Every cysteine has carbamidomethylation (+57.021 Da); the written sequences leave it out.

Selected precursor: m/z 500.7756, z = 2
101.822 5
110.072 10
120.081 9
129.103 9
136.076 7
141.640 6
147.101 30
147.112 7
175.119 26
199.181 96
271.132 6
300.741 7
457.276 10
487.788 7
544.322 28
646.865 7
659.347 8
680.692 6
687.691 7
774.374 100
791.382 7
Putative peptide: LIDDNAALR
Estimated confidence: 0.99
Next best: nothing close
Modifications: none; Molecular formula: C42H73N13O15; Error: +1.7 ppm; Backbone bonds with an ion: 4 of 8
Ions assigned:
101.822 5 ?
110.072 10 ?
120.081 9 ?
129.103 9 ?
136.076 7 ?
141.640 6 ?
147.101 30 ?
147.112 7 ?
175.119 26 y1
199.181 96 a2
271.132 6 ?
300.741 7 ?
457.276 10 ?
487.788 7 ?
544.322 28 y5
646.865 7 ?
659.347 8 y6
680.692 6 ?
687.691 7 ?
774.374 100 y7
791.382 7 ?

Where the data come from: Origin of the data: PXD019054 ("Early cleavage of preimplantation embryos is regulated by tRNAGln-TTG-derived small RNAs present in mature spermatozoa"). Organism(s): Sus scrofa domesticus. Proteins were proteolysed with trypsin. Mass spectrometer: Q Exactive HF.